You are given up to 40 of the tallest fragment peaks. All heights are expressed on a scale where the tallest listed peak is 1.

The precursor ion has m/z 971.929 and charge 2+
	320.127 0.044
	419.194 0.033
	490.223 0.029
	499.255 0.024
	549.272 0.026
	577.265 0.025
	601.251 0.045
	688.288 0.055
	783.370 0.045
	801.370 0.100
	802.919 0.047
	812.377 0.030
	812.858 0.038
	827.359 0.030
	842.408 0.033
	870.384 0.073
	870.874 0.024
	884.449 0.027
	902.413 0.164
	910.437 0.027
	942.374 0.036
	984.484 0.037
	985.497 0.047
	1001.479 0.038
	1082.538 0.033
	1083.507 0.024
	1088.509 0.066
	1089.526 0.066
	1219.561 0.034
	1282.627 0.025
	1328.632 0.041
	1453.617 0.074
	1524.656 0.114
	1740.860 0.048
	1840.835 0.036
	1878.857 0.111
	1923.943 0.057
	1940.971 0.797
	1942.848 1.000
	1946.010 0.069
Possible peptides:
#1 GFDVASM[Oxidation]MSVTLSC[Propionamide]DHR, fairly high
#2 GFDVASMM[Oxidation]SVTLSC[Propionamide]DHR, very low
Elemental formula: C79H127N23O28S3
Calculated monoisotopic mass: 1941.8383 Da
Matched intensity: 53%
Protein: Dihydrolipoyllysine-residue acetyltransferase component of pyruvate dehydrogenase complex, mitochondrial (DLAT, P10515)
Position in protein: 605-621
Organism: Homo sapiens
Precursor neutral mass: 1941.843 Da
Annotation (best match): 320.13 is b(3)+, 419.19 is b(4)+, 490.22 is b(5)+, 549.27 is a(6)+, 577.27 is b(6)+, 601.25 is y(4)+, 688.29 is y(5)+, 783.37 is y(6)-H2O+, 801.37 is y(6)+, 812.38 is y(14)++, 902.41 is y(7)+, 942.37 is b(9)+, 1001.48 is y(8)+, 1088.51 is y(9)+, 1219.56 is y(10)+, 1453.62 is y(12)+, 1524.66 is y(13)+, 1942.85 is precursor+

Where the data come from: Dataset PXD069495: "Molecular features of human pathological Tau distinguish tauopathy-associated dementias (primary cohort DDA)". The sample analysed here came from Homo sapiens. Experimental condition: material: cerebral cortex; clinical group: chronic traumatic encephalopathy; extract: sarkosyl-insoluble fraction. Proteolysis: trypsin. Measurements were performed with timsTOF Pro as the instrument.